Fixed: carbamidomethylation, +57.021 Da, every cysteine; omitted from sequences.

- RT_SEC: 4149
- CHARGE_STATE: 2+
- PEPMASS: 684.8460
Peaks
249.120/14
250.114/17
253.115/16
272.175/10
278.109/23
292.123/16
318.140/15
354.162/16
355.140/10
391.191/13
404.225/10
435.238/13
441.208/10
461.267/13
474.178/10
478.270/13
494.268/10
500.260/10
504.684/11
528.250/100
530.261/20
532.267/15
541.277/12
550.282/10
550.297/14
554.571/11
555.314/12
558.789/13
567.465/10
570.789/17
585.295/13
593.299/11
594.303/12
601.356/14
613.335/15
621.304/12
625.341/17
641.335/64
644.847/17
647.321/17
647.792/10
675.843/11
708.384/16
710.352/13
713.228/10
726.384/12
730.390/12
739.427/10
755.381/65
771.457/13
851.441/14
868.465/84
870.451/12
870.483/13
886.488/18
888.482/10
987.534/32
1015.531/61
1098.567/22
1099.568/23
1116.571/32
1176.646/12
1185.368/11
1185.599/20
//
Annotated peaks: 253.115 = y2, 354.162 = y3, 278.109 = b2, 391.191 = b3, 528.250 = b4, 641.335 = b5, 755.381 = b6, 868.465 = b7, 1015.531 = b8, 1116.571 = b9, 558.789 = b9^2, 710.352 = y6-H2O, 851.441 = b7-NH3, 1098.567 = b9-H2O, 550.282 = b9-NH3^2, 1185.599 = b10-H2O, 593.299 = b10-H2O^2, 250.114 = a2, 613.335 = a5, 987.534 = a8, 675.843 = prec-H2O^2, 249.120 = int(FT), 478.270 = int(IHIN), 1099.568 = b9-H2O+i
Possible sequences:
  NYIHINLFTSF, 0.99
Formula: C66H93N15O17
Calculated monoisotopic mass: 1367.6874 Da
Intensity explained: 58%
Backbone bonds with an ion: 8 of 10
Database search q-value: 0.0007
Protein: Gastric inhibitory polypeptide receptor (GIPR, P48546)
Residues: 170-180
Taxon: Homo sapiens
Neutral mass: 1367.677 Da
Specificity: one end was not made by the enzyme

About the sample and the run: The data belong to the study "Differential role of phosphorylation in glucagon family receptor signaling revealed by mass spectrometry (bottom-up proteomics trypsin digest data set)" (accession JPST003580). Sample origin: Homo sapiens. The sample: strain: FreeStyle 293-F; material: cells; treatment: vehicle (DMSO); time: 10 min. Digestion: trypsin.